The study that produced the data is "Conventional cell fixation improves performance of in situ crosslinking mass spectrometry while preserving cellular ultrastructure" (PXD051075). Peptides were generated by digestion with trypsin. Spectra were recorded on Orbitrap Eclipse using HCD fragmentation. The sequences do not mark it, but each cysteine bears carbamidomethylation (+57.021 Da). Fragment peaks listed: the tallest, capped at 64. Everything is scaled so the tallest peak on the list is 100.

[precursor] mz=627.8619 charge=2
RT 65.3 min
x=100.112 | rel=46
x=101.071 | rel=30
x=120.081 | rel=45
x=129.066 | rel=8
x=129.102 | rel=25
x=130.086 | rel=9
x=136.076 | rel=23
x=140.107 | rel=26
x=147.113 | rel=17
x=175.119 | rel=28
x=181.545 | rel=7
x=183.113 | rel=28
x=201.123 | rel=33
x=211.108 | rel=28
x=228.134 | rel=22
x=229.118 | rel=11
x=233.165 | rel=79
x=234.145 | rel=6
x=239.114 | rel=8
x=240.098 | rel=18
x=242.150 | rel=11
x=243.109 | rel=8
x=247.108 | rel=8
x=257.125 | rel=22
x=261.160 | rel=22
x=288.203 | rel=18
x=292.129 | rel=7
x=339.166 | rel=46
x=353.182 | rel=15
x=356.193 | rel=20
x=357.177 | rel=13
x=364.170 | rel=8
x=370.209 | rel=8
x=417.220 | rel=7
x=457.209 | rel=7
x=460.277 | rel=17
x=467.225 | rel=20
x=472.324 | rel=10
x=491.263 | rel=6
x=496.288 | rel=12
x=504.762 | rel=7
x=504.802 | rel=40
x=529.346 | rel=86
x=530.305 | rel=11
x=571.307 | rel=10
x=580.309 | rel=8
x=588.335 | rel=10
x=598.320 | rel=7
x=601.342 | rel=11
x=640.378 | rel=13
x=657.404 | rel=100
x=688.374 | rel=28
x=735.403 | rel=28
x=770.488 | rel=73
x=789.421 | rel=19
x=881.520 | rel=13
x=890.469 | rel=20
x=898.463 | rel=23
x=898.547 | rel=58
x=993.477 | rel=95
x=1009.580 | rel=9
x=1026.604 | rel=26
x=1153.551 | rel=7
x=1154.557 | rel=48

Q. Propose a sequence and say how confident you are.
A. EVQQLQGK(prop)IR
Chance of being right: 90%

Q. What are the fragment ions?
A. 101.07 imm(Q) | 175.12 y1 | 201.12 a2 | 211.11 b2-H2O | 229.12 b2 | 288.20 y2 | 339.17 b3-H2O | 356.19 int VQQ | 357.18 b3 | 370.21 int QQL | 467.23 b4-H2O | 472.32 y3 | 529.35 y4 | 580.31 b5-H2O | 598.32 b5 | 640.38 y5-NH3 | 657.40 y5 | 770.49 y6 | 881.52 y7-NH3 | 898.55 y7 | 1009.58 y8-NH3 | 1026.60 y8